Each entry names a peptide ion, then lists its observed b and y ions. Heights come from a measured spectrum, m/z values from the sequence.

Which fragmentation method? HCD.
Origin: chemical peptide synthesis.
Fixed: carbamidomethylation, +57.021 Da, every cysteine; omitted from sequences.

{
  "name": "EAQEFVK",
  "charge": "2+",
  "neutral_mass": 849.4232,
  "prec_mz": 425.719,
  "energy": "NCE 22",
  "ions": [[147.113,100,"y1"],[201.087,10,"b2"],[246.181,69,"y2"],[325.679,38,"y5(2+)"],[329.146,2,"b3"],[361.198,8,"y6(2+)"],[393.250,84,"y3"],[522.292,98,"y4"],[605.257,1,"b5"],[650.351,40,"y5"],[721.388,6,"y6"]]
}

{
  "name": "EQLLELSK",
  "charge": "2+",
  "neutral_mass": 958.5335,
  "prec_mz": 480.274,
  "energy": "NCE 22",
  "ions": [[147.113,6,"y1"],[234.145,21,"y2"],[258.108,15,"b2"],[347.229,40,"y3"],[351.723,15,"y6(2+)"],[371.193,4,"b3"],[415.753,3,"y7(2+)"],[476.271,100,"y4"],[589.356,71,"y5"],[702.440,70,"y6"]]
}

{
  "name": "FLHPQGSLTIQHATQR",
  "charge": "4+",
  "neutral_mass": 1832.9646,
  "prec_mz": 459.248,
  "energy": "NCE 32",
  "ions": [[175.119,23,"y1"],[248.139,1,"b4(2+)"],[261.160,4,"b2"],[285.159,2,"y7(3+)"],[303.178,6,"y2"],[306.664,41,"y5(2+)"],[312.169,6,"b5(2+)"],[340.679,5,"b6(2+)"],[370.694,15,"y6(2+)"],[384.195,6,"b7(2+)"],[398.219,68,"b3"],[404.225,39,"y3"],[427.236,26,"y7(2+)"],[475.262,77,"y4"],[477.759,60,"y8(2+)"],[479.592,17,"y13(3+)"],[491.261,3,"b9(2+)"],[525.278,11,"y14(3+)"],[534.301,18,"y9(2+)"],[577.817,7,"y10(2+)"],[606.328,24,"y11(2+)"],[612.321,100,"y5"],[670.357,5,"y12(2+)"],[680.352,12,"b6"],[718.884,43,"y13(2+)"],[740.380,63,"y6"],[767.383,14,"b7"],[853.464,15,"y7"],[880.468,3,"b8"],[954.512,13,"y8"],[981.515,2,"b9"],[1067.596,2,"y9"],[1211.649,7,"y11"]]
}

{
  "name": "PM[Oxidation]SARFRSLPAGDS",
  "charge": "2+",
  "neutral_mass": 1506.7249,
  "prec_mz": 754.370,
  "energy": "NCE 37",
  "ions": [[106.050,7,"y1"],[221.077,7,"y2"],[245.095,12,"b2"],[278.098,5,"y3"],[349.135,7,"y4"],[431.721,7,"b7(2+)"],[446.188,100,"y5"],[475.237,5,"b8(2+)"],[553.291,2,"y10(2+)"],[559.272,15,"y6"],[580.306,2,"b10(2+)"],[588.810,34,"y11(2+)"],[615.824,12,"b11(2+)"],[632.326,24,"y12(2+)"],[644.335,7,"b12(2+)"],[701.848,29,"b13(2+)"],[802.405,10,"y8"],[949.474,17,"y9"],[1159.604,12,"b10"]]
}

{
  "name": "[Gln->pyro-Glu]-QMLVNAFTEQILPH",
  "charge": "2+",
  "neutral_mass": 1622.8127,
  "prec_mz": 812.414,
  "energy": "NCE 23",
  "ions": [[156.077,22,"y1"],[253.130,90,"y2"],[356.164,37,"b3"],[366.214,39,"y3"],[455.232,39,"b4"],[479.298,11,"y4"],[569.275,21,"b5"],[607.356,11,"y5"],[634.835,9,"y11(2+)"],[640.312,100,"b6"],[736.399,8,"y6"],[787.381,21,"b7"],[837.446,42,"y7"],[888.428,7,"b8"],[984.515,54,"y8"],[1055.552,29,"y9"],[1169.595,45,"y10"],[1258.614,22,"b11"]]
}

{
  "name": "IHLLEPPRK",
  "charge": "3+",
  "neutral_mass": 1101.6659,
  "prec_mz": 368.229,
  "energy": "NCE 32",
  "ions": [[147.113,9,"y1"],[249.163,44,"y4(2+)"],[251.150,100,"b2"],[303.214,8,"y2"],[352.211,4,"b6(2+)"],[364.234,82,"b3"],[370.227,6,"y6(2+)"],[400.267,83,"y3"],[426.769,1,"y7(2+)"],[477.318,10,"b4"],[497.319,94,"y4"],[606.361,3,"b5"],[626.362,13,"y5"],[739.446,14,"y6"],[852.530,4,"y7"]]
}

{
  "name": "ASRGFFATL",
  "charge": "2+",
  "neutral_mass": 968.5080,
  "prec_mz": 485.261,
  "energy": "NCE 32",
  "ions": [[132.102,57,"y1"],[233.150,75,"y2"],[304.187,1,"y3"],[315.178,9,"b3"],[333.672,4,"b6(2+)"],[369.190,2,"b7(2+)"],[372.199,3,"b4"],[419.714,9,"b8(2+)"],[519.267,23,"b5"],[666.336,69,"b6"],[737.373,100,"b7"],[811.446,11,"y7"],[838.421,26,"b8"]]
}

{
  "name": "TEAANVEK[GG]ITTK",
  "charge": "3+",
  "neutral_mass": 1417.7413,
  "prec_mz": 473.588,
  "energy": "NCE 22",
  "ions": [[147.113,4,"y1"],[231.098,35,"b2"],[248.160,6,"y2"],[302.135,4,"b3"],[349.208,11,"y3"],[352.719,3,"y5(2+)"],[373.172,1,"b4"],[417.240,2,"y6(2+)"],[462.292,11,"y4"],[466.774,4,"y7(2+)"],[479.235,2,"b8(2+)"],[487.215,7,"b5"],[523.796,10,"y8(2+)"],[559.314,12,"y9(2+)"],[586.301,9,"b10(2+)"],[594.833,100,"y10(2+)"],[659.354,16,"y11(2+)"],[704.430,19,"y5"],[715.326,2,"b7"],[833.473,21,"y6"],[932.541,6,"y7"],[957.464,2,"b8"],[1046.584,2,"y8"]]
}